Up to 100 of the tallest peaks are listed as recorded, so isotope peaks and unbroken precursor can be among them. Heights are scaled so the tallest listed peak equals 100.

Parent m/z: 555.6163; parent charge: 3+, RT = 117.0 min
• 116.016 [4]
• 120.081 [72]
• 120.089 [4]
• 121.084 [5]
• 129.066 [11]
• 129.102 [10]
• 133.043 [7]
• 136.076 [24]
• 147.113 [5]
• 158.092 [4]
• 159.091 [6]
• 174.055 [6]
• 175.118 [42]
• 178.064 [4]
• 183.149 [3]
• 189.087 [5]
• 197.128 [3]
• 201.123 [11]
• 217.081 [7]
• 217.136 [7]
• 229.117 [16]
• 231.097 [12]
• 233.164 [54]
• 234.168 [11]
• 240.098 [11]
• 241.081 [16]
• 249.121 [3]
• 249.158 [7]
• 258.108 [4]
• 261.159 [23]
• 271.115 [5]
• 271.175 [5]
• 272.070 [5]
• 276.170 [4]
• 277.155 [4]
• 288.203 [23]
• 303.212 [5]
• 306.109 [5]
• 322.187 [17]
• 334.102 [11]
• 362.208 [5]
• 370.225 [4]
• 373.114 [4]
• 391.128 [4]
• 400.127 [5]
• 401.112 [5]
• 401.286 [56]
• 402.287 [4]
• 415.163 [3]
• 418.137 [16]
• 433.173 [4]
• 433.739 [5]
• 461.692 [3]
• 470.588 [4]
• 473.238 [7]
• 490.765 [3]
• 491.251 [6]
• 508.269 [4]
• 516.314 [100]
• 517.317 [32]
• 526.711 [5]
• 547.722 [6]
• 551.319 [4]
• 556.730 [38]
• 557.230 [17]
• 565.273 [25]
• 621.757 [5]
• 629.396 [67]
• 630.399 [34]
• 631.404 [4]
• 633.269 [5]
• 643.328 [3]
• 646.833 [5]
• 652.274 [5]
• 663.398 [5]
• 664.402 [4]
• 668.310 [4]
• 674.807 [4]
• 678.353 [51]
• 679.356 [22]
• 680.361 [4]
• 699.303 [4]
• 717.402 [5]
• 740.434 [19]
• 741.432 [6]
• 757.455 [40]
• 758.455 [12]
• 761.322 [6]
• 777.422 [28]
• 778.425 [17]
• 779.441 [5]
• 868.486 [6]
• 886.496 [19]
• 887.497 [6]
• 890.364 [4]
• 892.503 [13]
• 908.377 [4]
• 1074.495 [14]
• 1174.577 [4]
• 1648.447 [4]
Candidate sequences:
1) LFTEC[Carbamidomethyl]QEQLDILR - confident, 99%
PTMs: carbamidomethylation on C5
Chemical formula: C72H117N19O24S
Calculated monoisotopic mass: 1663.8240 Da
Error: +1.9 ppm
Explained intensity: 61%
Protein match: Protein HIRA (HIRA, P54198)
Location: 1003-1015
Protein's organism: Homo sapiens
Neutral mass: 1663.827 Da
Residues the ladder does not order: L1-F2, C5-Q6
Ion assignments: [(175.12, "y1"), (288.20, "y2"), (401.29, "y3"), (516.31, "y4"), (629.40, "y5"), (757.46, "y6"), (886.50, "y7"), (1174.58, "y9"), (261.16, "b2"), (362.21, "b3"), (491.25, "b4"), (908.38, "b7"), (158.09, "y1-NH3"), (271.18, "y2-NH3"), (740.43, "y6-NH3"), (370.23, "y6-H2O++"), (868.49, "y7-H2O"), (473.24, "b4-H2O"), (633.27, "b5-H2O"), (761.32, "b6-H2O"), (890.36, "b7-H2O"), (233.16, "a2"), (201.12, "internal LD-CO"), (229.12, "internal LD"), (231.10, "internal TE"), (240.10, "internal QE-H2O"), (249.12, "internal FT"), (258.11, "internal QE"), (373.11, "internal TEC[Carbamidomethyl]-H2O"), (391.13, "internal TEC[Carbamidomethyl]"), (400.13, "internal EC[Carbamidomethyl]Q-H2O"), (418.14, "internal EC[Carbamidomethyl]Q"), (120.08, "imm F"), (133.04, "imm C(cam)"), (121.08, "imm F isotope"), (234.17, "a2 isotope"), (402.29, "y3 isotope"), (517.32, "y4 isotope"), (630.40, "y5 isotope"), (631.40, "y5 2nd isotope"), (741.43, "y6-NH3 isotope"), (758.46, "y6 isotope"), (887.50, "y7 isotope")]

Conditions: The sample was obtained from Homo sapiens. Conditions of this sample: strain: K562; treatment: none (nuclear proteome); extract: nuclear extract, FASP digest; method: label-free, SAX fractionation; fraction: SAX pH 4. The protease here was trypsin. For these spectra the fragmentation method was HCD.